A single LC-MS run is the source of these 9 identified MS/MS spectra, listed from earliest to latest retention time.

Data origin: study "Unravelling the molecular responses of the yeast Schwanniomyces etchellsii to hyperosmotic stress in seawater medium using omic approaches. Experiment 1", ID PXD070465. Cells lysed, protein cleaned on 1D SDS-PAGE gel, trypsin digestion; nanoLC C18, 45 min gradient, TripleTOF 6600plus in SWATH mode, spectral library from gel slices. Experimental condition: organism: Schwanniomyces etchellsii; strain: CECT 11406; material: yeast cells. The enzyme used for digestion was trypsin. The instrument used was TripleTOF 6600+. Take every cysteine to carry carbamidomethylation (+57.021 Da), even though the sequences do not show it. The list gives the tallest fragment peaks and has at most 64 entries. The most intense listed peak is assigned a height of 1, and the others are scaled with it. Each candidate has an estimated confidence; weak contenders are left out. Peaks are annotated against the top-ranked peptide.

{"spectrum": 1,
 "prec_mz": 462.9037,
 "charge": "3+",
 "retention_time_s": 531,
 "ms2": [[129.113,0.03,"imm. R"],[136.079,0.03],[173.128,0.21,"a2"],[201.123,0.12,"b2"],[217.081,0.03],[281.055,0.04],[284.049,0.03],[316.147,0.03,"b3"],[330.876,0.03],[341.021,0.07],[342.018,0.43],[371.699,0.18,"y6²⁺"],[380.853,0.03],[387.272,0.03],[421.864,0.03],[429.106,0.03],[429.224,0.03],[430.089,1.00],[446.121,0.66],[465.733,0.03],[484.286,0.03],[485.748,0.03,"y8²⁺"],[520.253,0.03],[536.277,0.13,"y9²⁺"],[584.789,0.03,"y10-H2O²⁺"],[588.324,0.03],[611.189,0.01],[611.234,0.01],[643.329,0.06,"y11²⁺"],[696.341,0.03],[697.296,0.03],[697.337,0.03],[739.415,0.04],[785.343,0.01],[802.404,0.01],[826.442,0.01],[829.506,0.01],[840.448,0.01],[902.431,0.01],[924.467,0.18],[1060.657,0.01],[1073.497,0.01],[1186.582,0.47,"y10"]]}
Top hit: TVDTIDPENARR (0.90)
Chemical formula: C56H95N19O22
Calculated mass: 1385.6899 Da

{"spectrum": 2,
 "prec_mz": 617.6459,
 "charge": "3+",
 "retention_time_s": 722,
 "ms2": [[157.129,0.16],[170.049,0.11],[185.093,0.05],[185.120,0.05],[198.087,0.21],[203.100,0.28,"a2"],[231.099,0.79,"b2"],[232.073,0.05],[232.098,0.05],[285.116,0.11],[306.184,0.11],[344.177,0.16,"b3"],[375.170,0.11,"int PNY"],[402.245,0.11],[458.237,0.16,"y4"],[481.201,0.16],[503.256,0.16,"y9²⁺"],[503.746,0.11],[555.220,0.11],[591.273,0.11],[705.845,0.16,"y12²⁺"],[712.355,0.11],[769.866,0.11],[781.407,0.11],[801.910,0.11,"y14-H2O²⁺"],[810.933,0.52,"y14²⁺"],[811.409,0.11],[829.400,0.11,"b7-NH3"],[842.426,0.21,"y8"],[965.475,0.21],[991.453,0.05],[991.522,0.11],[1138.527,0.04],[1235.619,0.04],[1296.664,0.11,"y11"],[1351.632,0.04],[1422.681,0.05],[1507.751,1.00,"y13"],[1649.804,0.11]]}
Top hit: TEIPNYKYPTSVSHSK (0.90)
Chemical formula: C83H127N21O27
Calculated mass: 1849.9210 Da

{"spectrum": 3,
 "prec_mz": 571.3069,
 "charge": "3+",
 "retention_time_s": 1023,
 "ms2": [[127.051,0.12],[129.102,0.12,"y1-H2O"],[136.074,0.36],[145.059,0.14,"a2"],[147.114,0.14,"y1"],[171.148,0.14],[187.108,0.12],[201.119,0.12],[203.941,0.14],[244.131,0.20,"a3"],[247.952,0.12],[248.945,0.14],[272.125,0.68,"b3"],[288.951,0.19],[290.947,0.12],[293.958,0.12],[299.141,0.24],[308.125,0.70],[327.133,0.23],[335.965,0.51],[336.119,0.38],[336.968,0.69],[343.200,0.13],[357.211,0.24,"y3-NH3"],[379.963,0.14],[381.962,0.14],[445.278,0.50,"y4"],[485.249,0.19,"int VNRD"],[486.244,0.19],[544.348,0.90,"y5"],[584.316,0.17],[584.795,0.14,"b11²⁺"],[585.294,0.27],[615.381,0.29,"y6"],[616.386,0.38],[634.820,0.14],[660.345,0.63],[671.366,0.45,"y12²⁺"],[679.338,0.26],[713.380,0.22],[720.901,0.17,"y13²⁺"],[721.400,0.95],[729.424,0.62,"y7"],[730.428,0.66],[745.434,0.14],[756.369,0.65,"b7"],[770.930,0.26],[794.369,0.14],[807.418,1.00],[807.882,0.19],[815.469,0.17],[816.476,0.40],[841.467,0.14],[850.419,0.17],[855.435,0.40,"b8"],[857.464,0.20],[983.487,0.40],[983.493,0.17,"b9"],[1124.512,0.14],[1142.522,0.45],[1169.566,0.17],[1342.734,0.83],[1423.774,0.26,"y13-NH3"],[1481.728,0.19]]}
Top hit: GDVVNRDVQNAVAQVK (0.99)
Chemical formula: C71H122N24O25
Calculated mass: 1710.9013 Da

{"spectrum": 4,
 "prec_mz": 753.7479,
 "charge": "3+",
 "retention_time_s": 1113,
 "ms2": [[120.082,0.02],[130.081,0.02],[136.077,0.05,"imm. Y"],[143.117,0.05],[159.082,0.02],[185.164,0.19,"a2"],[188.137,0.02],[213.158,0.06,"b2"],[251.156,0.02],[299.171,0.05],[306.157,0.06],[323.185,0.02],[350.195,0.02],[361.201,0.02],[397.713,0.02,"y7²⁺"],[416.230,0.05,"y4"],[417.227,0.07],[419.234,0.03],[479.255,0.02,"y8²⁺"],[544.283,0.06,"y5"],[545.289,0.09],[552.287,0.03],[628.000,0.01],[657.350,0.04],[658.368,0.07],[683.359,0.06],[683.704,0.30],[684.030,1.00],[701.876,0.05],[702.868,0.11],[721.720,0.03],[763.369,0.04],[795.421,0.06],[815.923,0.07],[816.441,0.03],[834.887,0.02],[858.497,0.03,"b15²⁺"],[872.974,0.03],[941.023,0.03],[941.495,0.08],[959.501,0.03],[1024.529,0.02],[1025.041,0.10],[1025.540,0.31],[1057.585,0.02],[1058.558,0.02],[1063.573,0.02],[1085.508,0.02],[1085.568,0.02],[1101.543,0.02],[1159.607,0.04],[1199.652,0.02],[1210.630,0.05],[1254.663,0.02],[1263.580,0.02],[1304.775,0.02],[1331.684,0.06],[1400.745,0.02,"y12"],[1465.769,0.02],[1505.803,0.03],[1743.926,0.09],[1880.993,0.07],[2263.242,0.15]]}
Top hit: VIPAHLLDDKTVYHIQPSGR (0.90)
Chemical formula: C102H163N29O29
Calculated mass: 2258.2172 Da

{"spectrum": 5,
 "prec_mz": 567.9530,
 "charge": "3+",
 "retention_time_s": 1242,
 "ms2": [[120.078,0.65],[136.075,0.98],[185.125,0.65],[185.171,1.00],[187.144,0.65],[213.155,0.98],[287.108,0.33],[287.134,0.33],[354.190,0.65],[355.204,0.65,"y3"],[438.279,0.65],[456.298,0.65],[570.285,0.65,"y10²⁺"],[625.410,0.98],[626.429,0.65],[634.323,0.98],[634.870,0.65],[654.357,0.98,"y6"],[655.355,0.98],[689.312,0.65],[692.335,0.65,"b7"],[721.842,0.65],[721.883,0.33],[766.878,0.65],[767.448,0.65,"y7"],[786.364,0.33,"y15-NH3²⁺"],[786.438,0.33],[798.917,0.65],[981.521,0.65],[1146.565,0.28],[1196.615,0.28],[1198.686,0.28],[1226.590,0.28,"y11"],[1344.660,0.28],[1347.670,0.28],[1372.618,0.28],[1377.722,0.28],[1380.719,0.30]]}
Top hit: IGTGFSEQDLADLHAK (0.90)
Chemical formula: C74H116N20O26
Calculated mass: 1700.8370 Da

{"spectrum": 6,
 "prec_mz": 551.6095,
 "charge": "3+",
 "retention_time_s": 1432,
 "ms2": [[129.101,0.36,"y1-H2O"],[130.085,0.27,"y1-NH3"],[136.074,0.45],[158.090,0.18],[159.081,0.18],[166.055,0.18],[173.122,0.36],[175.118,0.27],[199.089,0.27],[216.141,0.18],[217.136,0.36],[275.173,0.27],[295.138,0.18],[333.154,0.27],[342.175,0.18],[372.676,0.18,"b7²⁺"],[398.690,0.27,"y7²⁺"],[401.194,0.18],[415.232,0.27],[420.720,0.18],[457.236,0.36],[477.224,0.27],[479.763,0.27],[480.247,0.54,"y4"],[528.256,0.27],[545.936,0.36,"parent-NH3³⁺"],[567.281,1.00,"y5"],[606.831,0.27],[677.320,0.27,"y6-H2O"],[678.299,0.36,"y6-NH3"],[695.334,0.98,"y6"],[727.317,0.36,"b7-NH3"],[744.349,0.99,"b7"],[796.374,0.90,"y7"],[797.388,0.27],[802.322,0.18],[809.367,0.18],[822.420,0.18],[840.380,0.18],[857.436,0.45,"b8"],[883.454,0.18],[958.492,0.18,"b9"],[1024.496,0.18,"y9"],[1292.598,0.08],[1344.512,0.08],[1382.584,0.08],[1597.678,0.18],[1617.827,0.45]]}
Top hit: SKNALDDLTQSFADK (0.90)
Chemical formula: C70H113N19O27
Calculated mass: 1651.8053 Da

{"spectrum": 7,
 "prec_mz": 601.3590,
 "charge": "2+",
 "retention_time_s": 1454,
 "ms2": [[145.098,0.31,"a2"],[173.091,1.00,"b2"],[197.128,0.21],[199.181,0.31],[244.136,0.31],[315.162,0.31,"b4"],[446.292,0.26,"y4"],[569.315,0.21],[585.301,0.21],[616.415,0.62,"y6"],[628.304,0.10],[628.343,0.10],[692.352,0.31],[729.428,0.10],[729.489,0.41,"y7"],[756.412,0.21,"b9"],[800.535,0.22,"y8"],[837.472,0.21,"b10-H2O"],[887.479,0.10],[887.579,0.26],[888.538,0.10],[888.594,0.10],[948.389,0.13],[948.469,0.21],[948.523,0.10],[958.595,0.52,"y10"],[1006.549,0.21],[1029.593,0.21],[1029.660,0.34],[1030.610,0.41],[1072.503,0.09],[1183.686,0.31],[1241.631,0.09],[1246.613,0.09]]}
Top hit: TAAASALGLVISK (0.99)
Chemical formula: C53H96N14O17
Calculated mass: 1200.7078 Da

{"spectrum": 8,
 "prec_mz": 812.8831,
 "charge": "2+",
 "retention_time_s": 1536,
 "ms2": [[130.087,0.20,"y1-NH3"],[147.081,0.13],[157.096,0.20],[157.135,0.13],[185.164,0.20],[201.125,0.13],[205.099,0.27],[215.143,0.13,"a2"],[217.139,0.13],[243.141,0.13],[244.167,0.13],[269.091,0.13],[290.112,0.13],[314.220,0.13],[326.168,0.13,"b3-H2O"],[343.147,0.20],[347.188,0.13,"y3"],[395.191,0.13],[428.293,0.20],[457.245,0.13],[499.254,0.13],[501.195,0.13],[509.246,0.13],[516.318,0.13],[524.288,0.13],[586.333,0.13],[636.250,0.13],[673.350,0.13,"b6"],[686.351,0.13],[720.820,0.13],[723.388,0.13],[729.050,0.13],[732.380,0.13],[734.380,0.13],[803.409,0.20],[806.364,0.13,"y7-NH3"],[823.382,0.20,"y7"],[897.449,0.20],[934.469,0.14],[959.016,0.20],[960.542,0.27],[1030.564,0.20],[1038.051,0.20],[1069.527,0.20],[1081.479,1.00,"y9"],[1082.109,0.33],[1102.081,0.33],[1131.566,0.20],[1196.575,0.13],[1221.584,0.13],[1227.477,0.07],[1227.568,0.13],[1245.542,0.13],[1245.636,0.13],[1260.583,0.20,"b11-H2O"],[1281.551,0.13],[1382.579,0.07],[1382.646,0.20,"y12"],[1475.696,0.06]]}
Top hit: ELTSIEEAEEFAEK (0.90)
Chemical formula: C70H109N15O29
Calculated mass: 1623.7516 Da

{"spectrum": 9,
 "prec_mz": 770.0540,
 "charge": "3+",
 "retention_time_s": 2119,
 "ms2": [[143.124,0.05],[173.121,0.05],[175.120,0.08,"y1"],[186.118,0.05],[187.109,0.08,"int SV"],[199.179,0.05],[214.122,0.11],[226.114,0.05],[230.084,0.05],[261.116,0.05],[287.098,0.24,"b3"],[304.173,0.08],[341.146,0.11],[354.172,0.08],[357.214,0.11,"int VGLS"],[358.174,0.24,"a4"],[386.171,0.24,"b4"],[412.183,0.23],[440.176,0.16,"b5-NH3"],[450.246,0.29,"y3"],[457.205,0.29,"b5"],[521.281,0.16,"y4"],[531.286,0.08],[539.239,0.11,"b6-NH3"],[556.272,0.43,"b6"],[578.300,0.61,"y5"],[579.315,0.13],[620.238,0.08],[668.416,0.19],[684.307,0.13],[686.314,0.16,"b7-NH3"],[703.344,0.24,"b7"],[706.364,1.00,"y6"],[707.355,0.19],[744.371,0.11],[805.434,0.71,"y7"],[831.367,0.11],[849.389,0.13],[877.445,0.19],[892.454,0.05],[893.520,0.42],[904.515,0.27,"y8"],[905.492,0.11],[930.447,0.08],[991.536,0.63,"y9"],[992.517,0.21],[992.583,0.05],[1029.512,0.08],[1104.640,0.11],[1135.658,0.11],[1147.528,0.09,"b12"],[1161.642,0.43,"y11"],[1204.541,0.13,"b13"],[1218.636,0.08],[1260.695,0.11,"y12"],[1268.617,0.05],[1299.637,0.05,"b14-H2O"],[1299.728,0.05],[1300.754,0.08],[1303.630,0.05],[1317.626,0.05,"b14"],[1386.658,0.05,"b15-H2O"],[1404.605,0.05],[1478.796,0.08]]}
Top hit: GDNVAVFGAGCVGLSVVQGAFQR (0.99)
Chemical formula: C100H158N30O31S
Calculated mass: 2307.1430 Da